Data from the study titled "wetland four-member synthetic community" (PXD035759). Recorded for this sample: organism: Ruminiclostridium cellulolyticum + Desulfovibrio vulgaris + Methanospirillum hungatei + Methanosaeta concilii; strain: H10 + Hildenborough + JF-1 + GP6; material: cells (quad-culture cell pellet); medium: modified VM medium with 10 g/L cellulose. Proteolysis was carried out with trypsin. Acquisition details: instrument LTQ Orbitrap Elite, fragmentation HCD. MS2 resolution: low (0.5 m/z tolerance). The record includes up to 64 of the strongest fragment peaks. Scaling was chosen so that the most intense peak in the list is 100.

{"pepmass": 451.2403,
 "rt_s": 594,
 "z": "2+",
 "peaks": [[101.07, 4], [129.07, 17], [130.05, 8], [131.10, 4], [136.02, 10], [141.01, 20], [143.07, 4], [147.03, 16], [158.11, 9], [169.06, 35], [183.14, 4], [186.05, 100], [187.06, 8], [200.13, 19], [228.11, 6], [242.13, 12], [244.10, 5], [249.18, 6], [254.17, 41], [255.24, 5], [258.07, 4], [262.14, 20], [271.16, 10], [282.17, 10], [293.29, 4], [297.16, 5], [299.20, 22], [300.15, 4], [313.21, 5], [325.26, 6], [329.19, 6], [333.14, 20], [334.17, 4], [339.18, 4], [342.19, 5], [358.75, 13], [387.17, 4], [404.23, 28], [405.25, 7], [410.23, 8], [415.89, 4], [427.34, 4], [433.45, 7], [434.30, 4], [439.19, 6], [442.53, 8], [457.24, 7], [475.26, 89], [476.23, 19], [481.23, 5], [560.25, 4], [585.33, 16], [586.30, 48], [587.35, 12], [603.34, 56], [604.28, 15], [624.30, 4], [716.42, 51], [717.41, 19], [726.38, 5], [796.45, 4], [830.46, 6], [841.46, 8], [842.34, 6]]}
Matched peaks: y_1-H2O = 129.07, y_1 = 147.03, a_2 = 158.11, b_2-NH3 = 169.06, b_2 = 186.05, y_2-H2O = 244.10, y_2 = 262.14, a_3 = 271.16, b_3-NH3 = 282.17, b_3 = 299.20, y_3 = 333.14, y_7++ = 358.75, y_4-NH3 = 387.17, y_4 = 404.23, y_4 13C = 405.25, b_4-NH3 = 410.23, b_4 = 427.34, precursor-H2O++ = 442.53, y_5-H2O = 457.24, y_5 = 475.26, y_5 13C = 476.23, b_5-NH3 = 481.23, y_6-H2O = 585.33, y_6-NH3 = 586.30, y_6-NH3 13C = 587.35, y_6 = 603.34, y_6 13C = 604.28, y_7 = 716.42, y_7 13C = 717.41, y_8 = 830.46
Peptide matches:
#1 ANIQAAADK (confidence 99%)
PTMs: none
Formula: C37H64N12O14
Cleavages seen: 8 of 8
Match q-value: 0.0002
Measured neutral mass: 900.466 Da